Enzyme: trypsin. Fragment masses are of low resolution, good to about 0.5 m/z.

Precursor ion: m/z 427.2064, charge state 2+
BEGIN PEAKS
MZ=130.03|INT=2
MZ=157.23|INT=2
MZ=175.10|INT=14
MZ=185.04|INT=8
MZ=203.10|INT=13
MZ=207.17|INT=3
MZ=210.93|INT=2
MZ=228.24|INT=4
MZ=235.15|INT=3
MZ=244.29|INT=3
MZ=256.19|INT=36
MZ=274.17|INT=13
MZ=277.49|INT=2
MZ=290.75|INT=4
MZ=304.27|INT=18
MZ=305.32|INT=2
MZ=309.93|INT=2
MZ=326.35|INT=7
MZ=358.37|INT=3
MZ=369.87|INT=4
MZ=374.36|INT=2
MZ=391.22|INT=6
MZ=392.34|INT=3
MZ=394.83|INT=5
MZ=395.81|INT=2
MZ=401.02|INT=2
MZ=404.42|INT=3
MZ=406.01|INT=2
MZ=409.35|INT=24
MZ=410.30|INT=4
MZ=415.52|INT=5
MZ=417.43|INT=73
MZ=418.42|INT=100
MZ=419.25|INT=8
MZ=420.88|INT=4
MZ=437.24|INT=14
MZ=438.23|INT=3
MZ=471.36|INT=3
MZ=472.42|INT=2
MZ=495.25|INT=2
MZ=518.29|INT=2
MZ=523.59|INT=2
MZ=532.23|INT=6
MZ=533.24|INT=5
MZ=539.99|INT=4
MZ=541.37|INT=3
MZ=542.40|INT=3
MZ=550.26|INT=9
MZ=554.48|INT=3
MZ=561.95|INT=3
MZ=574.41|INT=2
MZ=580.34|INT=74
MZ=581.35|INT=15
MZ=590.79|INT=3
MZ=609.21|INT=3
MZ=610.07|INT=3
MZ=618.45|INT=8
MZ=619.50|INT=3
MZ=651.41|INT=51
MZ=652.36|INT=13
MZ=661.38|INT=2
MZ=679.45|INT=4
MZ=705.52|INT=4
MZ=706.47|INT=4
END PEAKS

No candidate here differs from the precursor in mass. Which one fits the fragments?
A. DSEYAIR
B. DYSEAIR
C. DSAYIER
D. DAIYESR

Candidate C. Matching b and y ions: 7 for A, 5 for B, 13 for C and 6 for D.

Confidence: 99%
Assignments: y2 = 304.27 | y3 = 417.43 | y4 = 580.34 | y5 = 651.41 | b2 = 203.10 | b3 = 274.17 | b4 = 437.24 | b5 = 550.26 | b6 = 679.45 | b2-H2O = 185.04 | b3-H2O = 256.19 | b5-H2O = 532.23 | b6-H2O = 661.38 | a2 or y1 = 175.10 | parent-H2O^2 = 418.42 | b4 13C = 438.23 | y4 13C = 581.35 | y5 13C = 652.36